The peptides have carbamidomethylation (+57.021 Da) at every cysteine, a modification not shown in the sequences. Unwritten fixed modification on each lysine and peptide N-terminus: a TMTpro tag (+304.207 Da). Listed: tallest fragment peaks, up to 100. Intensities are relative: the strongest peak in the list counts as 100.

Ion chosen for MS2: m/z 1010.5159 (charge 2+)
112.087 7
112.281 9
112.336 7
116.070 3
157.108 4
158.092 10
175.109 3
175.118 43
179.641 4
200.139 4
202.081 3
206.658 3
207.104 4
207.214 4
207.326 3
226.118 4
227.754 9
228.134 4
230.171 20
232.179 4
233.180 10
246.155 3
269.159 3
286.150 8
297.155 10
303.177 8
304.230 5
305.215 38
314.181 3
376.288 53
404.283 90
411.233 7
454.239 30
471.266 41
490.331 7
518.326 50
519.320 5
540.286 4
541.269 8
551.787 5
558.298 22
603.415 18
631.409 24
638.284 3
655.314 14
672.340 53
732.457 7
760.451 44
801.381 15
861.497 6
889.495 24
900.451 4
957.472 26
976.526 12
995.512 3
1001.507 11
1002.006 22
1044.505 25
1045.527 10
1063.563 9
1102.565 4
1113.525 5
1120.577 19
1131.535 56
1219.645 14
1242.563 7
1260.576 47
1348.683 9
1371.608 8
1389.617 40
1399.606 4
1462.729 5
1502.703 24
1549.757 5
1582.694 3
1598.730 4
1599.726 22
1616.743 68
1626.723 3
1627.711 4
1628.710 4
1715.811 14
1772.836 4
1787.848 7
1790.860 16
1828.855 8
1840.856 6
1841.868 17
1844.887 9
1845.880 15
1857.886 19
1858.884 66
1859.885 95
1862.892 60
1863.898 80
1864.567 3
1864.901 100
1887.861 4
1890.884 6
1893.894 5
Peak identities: {"imm. R-NH3": 112.087, "y1-H2O+": 157.108, "y1-NH3+": 158.092, "y1+": 175.118, "internal NL-CO": 200.139, "internal NS": 202.081, "internal PAG": 226.118, "internal NL": 228.134, "y2+": 246.155, "y3-NH3+": 286.150, "internal PAGA": 297.155, "y3+": 303.177, "cleaved tag": 305.215, "a1+": 376.288, "b1+": 404.283, "y5-NH3+": 454.239, "y5+": 471.266, "a2+": 490.331, "b2+": 518.326, "y6-H2O+": 540.286, "y6-NH3+": 541.269, "y6+": 558.298, "a3+": 603.415, "b3+": 631.409, "y7-NH3+": 655.314, "y7+": 672.340, "a4+": 732.457, "b4+": 760.451, "y8+": 801.381, "a5+": 861.497, "b5+": 889.495, "y9+": 900.451, "y10+": 957.472, "b6+": 976.526, "prec-H2O++": 1001.507, "prec-NH3++": 1002.006, "y11+": 1044.505, "b7+": 1063.563, "b8-H2O+": 1102.565, "y12-H2O+": 1113.525, "b8+": 1120.577, "y12+": 1131.535, "b9+": 1219.645, "y13-H2O+": 1242.563, "y13+": 1260.576, "b10+": 1348.683, "y14-H2O+": 1371.608, "y14+": 1389.617, "b11+": 1462.729, "y15+": 1502.703, "b12+": 1549.757, "y16-H2O+": 1598.730, "y16-NH3+": 1599.726, "y16+": 1616.743}
Candidate: VNLEESSGVENSPAGAR 99%
Modified residues: only the fixed ones
Elemental formula: C77[13C]7H139N23[15N]2O32
Monoisotopic mass: 2019.0194 Da
Backbone bonds with an ion: 15 of 16
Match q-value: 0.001
Protein's organism: Homo sapiens
Neutral mass: 2019.017 Da
Stretches of unproven order: P13-A14

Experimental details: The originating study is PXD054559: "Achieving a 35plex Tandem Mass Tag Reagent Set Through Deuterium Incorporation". The sample derives from Homo sapiens. Sample conditions: material: cells. Digestion: trypsin. The method of fragmentation was HCD.